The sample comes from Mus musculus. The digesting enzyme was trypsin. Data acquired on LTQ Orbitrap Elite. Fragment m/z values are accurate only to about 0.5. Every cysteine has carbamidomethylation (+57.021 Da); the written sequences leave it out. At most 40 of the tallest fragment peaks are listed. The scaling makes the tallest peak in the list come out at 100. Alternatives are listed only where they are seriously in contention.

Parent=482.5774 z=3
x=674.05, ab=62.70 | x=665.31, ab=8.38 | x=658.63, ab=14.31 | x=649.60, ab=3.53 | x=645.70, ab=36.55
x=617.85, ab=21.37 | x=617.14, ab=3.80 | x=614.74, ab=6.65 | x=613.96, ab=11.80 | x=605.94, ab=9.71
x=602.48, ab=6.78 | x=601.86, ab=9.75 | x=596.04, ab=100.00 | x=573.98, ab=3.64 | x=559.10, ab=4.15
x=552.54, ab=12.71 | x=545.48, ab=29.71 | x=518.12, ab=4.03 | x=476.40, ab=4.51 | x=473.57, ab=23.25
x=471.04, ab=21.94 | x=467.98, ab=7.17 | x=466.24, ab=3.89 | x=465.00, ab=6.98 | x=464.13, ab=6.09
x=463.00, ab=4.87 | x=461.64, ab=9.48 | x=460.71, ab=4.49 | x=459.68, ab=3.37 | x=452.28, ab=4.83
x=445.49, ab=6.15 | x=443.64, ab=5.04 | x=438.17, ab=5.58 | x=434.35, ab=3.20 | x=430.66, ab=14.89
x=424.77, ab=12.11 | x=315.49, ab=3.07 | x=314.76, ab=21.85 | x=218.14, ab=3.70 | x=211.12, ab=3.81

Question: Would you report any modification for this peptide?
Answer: No, there is none to report.

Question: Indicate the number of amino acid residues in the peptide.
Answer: Residue count: 13.

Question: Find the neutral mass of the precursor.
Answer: A neutral mass of 1444.710 Da follows from (m/z − 1.00728) × 3.

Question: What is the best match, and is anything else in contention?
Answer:
* VGVTEGCDPTRVR (confident, 99%)

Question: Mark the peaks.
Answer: y(5)++ 314.76, y(11)+++ 430.66, y(7)++ 452.28, y(9)++ 545.48, y(10)++ 596.04, y(11)++ 645.70, y(12)++ 674.05

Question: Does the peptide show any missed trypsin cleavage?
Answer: The count is 1, after R11.

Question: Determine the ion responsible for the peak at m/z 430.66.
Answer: Ion y(11)+++ is the peak at m/z 430.66: the last 11 residues (VTEGCDPTRVR), charge 3+.

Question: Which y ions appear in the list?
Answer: y5, y7, y9, y10, y11 and y12.

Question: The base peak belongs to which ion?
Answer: Peak at m/z 596.04, assigned y(10)++: the last 10 residues (TEGCDPTRVR), charge 2+.